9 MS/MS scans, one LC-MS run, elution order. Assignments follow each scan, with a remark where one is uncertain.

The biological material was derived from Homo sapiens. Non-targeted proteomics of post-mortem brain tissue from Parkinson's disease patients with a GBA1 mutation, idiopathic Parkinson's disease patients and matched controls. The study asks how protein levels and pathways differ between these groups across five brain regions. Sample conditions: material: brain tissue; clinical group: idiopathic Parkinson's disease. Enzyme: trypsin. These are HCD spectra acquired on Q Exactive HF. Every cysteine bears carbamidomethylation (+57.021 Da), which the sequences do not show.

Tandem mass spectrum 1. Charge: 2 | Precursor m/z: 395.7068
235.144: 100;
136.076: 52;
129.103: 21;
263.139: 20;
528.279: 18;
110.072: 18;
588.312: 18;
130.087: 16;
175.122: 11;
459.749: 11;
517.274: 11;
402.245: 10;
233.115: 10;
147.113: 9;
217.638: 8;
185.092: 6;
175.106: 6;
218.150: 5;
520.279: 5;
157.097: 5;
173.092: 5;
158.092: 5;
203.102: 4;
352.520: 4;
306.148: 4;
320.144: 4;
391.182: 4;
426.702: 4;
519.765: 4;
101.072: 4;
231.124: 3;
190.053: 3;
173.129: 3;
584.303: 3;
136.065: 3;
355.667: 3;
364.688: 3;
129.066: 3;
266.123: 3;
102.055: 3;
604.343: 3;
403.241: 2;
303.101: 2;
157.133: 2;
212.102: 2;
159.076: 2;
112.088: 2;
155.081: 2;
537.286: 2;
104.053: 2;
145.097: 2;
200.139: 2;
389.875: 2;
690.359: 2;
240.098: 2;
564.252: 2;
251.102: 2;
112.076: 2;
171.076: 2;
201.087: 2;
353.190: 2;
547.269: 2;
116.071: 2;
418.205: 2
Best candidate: TTADGVAR (90%)
Modifications: none; Cleavages seen: 4 of 7; From protein: Glutamate receptor 3 (GRIA3, P42263)
Annotated peaks: imm(R-NH3) at 112.088; y1-NH3 at 158.092; a2 at 175.106; y1 at 175.122; b2-H2O at 185.092; b2 at 203.102; y4 at 402.245; y5 at 517.274; y6 at 588.312

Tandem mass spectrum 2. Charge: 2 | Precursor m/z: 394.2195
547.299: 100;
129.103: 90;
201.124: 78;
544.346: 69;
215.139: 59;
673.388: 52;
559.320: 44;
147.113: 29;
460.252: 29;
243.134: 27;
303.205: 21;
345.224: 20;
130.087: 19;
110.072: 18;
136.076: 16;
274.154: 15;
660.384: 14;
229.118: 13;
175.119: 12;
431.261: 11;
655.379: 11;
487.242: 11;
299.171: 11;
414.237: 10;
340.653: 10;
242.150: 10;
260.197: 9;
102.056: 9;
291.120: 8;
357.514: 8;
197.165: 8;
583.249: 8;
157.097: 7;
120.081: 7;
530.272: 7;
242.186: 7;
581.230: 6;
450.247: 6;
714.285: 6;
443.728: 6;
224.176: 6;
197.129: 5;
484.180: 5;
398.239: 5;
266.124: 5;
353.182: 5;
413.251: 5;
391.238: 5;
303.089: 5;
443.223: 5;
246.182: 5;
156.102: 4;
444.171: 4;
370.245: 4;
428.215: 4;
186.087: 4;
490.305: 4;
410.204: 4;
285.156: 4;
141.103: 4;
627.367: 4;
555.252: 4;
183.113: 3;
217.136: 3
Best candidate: DLANNLK (60%); or something unlisted (40%)
Annotated peaks: y1-H2O at 129.103; y1-NH3 at 130.087; y1 at 147.113; a2 at 201.124; b2 at 229.118; y2-H2O at 242.186; y2 at 260.197; internal LAN at 299.171; y5 at 559.320; y6-NH3 at 655.379

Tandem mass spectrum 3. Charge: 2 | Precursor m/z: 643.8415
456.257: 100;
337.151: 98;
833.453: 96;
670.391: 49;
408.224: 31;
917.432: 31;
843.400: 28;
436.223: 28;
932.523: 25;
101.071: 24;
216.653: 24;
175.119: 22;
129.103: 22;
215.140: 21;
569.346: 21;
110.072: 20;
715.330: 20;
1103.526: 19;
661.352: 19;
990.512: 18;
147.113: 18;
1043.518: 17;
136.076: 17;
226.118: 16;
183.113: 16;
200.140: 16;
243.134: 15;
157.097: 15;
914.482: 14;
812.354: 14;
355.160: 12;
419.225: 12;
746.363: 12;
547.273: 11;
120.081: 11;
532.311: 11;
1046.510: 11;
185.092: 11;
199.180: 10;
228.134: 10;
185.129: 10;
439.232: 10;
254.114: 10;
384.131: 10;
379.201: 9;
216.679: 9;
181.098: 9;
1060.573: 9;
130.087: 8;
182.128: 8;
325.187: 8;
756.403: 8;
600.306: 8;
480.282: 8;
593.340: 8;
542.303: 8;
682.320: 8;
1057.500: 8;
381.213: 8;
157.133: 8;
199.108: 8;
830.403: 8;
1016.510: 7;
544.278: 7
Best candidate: EPQVYTLPPSR (99%)
Modifications: none; Cleavages seen: 7 of 10
Annotated peaks: imm(Q) at 101.071; imm(Y) at 136.076; internal PS-CO at 157.097; y1 at 175.119; internal PS at 185.092; a2 at 199.108; internal QV-CO at 200.140; internal TL at 215.140; internal PQ at 226.118; internal QV at 228.134; internal PQV at 325.187; b3-H2O at 337.151; b3 at 355.160; y7-H2O^2 at 408.224; b4-H2O at 436.223; y4-NH3 at 439.232; y4 at 456.257; y5 at 569.346; y6 at 670.391; y7 at 833.453; y8 at 932.523; y9 at 1060.573
Apparently also in the isolation window: RIEGSGDQVDTLELSGGAK (3+, m/z 644.66): y1 at 147.113; y5 at 419.225; y6 at 532.311; y7 at 661.352; b8 at 843.400; y10 at 990.512

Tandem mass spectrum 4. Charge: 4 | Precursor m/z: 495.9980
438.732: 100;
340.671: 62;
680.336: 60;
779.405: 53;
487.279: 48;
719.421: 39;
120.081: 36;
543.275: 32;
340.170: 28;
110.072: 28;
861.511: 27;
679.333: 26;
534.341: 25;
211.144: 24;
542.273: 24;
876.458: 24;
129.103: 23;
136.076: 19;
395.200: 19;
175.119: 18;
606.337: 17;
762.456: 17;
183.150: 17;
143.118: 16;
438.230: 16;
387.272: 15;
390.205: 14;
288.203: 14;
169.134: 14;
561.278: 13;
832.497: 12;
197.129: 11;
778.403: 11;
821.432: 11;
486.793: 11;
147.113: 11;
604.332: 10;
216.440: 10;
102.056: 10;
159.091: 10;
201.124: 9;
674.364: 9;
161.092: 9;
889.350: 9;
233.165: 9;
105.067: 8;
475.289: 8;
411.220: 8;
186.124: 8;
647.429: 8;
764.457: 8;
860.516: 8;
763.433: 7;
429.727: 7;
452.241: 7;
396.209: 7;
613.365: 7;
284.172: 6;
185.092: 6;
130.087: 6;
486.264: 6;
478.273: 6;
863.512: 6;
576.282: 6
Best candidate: NPSIHWDDIADLEEAKK (90%)
Modifications: none; Cleavages seen: 4 of 16; From protein: Katanin p60 ATPase-containing subunit A-like 1 (KATNAL1, Q9BW62)
Annotated peaks: imm(E) at 102.056; imm(H) at 110.072; y1-H2O at 129.103; y1-NH3 at 130.087; y1 at 147.113; imm(W) at 159.091; b4-NH3 at 395.200; y8^2 at 452.241; y4 at 475.289; y5 at 604.332

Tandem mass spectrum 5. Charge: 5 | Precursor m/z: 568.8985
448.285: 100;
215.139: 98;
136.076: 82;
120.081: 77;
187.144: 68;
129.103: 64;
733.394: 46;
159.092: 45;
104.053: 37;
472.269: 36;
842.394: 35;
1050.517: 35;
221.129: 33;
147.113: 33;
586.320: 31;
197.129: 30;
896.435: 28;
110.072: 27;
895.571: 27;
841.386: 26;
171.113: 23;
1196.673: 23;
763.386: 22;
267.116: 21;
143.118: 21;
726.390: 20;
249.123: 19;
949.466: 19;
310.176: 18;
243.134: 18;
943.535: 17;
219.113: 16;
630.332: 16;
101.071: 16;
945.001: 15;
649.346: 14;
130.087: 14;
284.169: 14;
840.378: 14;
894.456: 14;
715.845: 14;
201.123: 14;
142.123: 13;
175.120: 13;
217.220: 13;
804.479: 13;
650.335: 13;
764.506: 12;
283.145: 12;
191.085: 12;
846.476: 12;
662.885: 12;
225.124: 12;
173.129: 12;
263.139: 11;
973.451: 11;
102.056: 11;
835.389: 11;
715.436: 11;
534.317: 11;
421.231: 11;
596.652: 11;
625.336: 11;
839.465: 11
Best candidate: LTFTIGTSMTTGRPNVITWNDIHHK (90%)
Modifications: none; Cleavages seen: 11 of 24; From protein: Probable E3 ubiquitin-protein ligase DTX3 (DTX3, Q8N9I9)
Annotated peaks: imm(M) at 104.053; imm(H) at 110.072; imm(F) at 120.081; y1-H2O at 129.103; y1-NH3 at 130.087; y1 at 147.113; imm(W) at 159.092; a2 at 187.144; b2-H2O at 197.129; b2 at 215.139; y2 at 284.169; y3 at 421.231; y4 at 534.317; y15^3 at 596.652; y16^3 at 630.332; y5 at 649.346; y6 at 763.386; y15^2 at 894.456; y16^2 at 945.001; y7 at 949.466; y8 at 1050.517
Apparently also in the isolation window: VAIVKPGVPMEIVLNK (3+, m/z 569.68): b2 at 171.113; y6 at 715.436; b8 at 764.506; y7 at 846.476; y8 at 943.535; y11 at 1196.673

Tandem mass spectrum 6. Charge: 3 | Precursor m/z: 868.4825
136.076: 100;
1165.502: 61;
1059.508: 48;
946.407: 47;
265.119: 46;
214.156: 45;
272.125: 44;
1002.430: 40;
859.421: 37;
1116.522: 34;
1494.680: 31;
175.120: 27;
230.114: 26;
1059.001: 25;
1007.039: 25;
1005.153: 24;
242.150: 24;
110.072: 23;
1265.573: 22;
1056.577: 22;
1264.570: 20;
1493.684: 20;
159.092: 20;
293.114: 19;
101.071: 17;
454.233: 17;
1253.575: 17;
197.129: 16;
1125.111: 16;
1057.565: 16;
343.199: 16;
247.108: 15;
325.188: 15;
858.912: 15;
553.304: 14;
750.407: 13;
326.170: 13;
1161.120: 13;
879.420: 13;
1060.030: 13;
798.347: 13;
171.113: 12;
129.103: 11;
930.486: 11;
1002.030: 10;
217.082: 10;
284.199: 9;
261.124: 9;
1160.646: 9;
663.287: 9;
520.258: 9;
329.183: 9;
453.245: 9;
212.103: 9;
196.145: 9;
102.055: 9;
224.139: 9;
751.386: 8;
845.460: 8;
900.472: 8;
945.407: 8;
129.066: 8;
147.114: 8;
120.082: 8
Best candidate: AVLAHVDVQTLSSQLAVTVGPGERR (90%)
Modifications: none; Cleavages seen: 6 of 24; From protein: Immunoglobulin superfamily member 8 (IGSF8, Q969P0)
Annotated peaks: imm(Q) at 101.071; imm(E) at 102.055; imm(H) at 110.072; b2 at 171.113; y1 at 175.120; b3 at 284.199; y19^2 at 1007.039; y20^2 at 1056.577; y21^2 at 1125.111

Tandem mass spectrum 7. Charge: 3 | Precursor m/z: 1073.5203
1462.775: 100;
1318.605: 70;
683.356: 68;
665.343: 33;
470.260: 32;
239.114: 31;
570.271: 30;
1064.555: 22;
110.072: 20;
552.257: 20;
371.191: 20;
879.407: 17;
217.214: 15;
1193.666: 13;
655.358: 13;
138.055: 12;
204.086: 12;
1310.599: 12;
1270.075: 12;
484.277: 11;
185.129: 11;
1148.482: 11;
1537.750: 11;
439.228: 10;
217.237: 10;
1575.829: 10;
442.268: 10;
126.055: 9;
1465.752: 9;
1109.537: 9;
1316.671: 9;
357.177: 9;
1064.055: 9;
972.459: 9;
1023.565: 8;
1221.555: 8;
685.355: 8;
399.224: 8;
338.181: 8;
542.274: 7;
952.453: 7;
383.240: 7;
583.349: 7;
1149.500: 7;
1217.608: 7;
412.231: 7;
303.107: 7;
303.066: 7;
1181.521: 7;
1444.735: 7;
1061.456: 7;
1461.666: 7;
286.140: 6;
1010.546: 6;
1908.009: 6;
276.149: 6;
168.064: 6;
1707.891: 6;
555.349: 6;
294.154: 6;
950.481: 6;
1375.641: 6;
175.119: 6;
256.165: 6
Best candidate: AIVDALPPPCESACTVPTDVDKWFHHQK (90%)
Modifications: only the fixed ones; Cleavages seen: 8 of 27; From protein: Inorganic pyrophosphatase (PPA1, Q15181)
Annotated peaks: imm(H) at 110.072; b2 at 185.129; internal VDA at 286.140; b4 at 399.224; y3 at 412.231; a5 at 442.268; b5 at 470.260; a6 at 555.349; b6 at 583.349; y20^2 at 1221.555; y21^2 at 1270.075; y22^2 at 1318.605; y12 at 1537.750
Apparently also in the isolation window: HTVTMIPGDGIGPELMLHVK (2+, m/z 1073.07): b2 at 239.114; b3 at 338.181; y3 at 383.240; b4 at 439.228; b5 at 570.271; b6 at 683.356; b9 at 952.453; y9 at 1023.565; y11 at 1193.666; y14 at 1462.775

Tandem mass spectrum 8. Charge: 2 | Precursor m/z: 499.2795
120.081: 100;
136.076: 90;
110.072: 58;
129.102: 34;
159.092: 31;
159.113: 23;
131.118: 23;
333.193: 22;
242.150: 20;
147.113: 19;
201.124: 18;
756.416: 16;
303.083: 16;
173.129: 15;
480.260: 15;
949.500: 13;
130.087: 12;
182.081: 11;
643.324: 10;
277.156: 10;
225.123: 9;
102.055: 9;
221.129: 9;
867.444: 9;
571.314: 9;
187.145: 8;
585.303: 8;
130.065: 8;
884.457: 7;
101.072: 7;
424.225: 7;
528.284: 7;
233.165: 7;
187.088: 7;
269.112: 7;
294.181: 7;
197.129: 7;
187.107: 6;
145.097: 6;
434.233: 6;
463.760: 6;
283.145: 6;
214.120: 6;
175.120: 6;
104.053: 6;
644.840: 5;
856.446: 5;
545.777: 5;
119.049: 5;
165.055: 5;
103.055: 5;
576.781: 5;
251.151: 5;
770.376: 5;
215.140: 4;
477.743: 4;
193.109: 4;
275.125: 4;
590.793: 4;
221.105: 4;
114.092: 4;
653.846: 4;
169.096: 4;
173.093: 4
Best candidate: LQLYFWK (99%)
Modifications: none; Cleavages seen: 6 of 6; From protein: Vam6/Vps39-like protein (VPS39, Q96JC1)
Annotated peaks: imm(Q) at 101.072; imm(F) at 120.081; y1-H2O at 129.102; y1-NH3 at 130.087; imm(Y) at 136.076; y1 at 147.113; imm(W) at 159.092; b2-NH3 at 225.123; b2 at 242.150; internal LY at 277.156; y2 at 333.193; internal LYF at 424.225; y3 at 480.260; y4 at 643.324; y5 at 756.416; y6-NH3 at 867.444; y6 at 884.457

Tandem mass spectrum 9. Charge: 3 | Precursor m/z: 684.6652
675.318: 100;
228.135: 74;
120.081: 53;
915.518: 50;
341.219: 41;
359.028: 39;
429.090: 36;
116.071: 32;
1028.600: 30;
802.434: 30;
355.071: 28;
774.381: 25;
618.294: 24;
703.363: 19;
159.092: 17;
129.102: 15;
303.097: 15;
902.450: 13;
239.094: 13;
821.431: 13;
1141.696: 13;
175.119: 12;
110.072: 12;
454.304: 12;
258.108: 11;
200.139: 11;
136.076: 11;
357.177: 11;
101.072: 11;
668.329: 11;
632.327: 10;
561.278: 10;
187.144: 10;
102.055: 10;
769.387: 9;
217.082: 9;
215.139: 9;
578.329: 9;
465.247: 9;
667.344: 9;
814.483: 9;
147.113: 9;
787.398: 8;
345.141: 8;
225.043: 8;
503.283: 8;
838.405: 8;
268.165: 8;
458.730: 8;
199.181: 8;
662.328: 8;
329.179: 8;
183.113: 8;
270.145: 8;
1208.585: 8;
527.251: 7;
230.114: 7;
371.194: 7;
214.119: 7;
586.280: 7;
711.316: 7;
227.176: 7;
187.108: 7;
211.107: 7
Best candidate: QTTAAAAATFSEQVGGGSGGAGR (90%)
Modifications: none; Cleavages seen: 8 of 22; From protein: Synapsin-1 (SYN1, P17600)
Annotated peaks: a1 at 101.072; imm(E) at 102.055; imm(F) at 120.081; y1 at 175.119; internal AAA at 214.119; b2 at 230.114; internal SEQ at 345.141; internal EQV at 357.177; b6-NH3 at 527.251; y7 at 561.278; y8 at 618.294; b8-H2O at 668.329; y9 at 675.318; b9-H2O at 769.387; y10 at 774.381; b9 at 787.398; y11 at 902.450
Apparently also in the isolation window: LNIIIVAEGAIDK (2+, m/z 684.91): y1 at 147.113; b2 at 228.135; b3 at 341.219; b4 at 454.304; y5 at 503.283; y6 at 632.327; y7 at 703.363; y8 at 802.434; y9 at 915.518; y10 at 1028.600